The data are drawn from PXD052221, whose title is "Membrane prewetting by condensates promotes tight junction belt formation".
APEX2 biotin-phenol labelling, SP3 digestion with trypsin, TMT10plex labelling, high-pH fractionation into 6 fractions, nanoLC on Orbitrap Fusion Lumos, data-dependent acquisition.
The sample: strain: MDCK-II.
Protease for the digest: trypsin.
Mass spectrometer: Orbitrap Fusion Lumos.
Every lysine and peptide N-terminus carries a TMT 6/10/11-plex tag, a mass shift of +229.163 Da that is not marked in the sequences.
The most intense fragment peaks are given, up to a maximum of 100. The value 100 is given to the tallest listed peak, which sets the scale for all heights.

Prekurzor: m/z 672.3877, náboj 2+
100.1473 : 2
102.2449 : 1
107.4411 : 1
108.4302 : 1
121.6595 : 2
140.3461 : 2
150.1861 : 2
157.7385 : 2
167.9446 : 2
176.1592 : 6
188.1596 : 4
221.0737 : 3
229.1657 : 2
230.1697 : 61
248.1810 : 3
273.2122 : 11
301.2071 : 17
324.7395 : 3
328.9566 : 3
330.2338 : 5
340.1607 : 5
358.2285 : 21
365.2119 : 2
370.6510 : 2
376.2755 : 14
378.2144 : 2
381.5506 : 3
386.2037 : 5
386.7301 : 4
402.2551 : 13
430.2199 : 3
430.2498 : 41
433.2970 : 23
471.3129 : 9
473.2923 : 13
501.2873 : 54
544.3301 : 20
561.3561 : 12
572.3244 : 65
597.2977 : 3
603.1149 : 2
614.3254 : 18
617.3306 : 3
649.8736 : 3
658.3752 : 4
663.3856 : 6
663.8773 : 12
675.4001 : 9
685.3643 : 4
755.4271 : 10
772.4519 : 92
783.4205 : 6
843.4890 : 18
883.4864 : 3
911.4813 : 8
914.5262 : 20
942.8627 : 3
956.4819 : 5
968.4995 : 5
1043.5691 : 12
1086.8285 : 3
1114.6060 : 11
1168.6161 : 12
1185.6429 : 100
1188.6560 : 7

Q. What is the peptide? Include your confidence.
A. AEAAPNQGK
Conf.: 0.99

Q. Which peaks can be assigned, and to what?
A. 376.2755 y1, 433.2970 y2, 561.3561 y3, 675.4001 y4, 772.4519 y5, 386.7301 y5++, 843.4890 y6, 914.5262 y7, 1043.5691 y8, 301.2071 b1, 430.2498 b2, 501.2873 b3, 572.3244 b4, 783.4205 b6, 911.4813 b7, 968.4995 b8, 544.3301 y3-NH3, 658.3752 y4-NH3, 755.4271 y5-NH3, 378.2144 y5-NH3++, 273.2122 a1, 402.2551 a2, 473.2923 a3, 883.4864 a7, 663.3856 parent-H2O++, 663.8773 parent-NH3++, 340.1607 internal PNQ, 230.1697 cleaved tag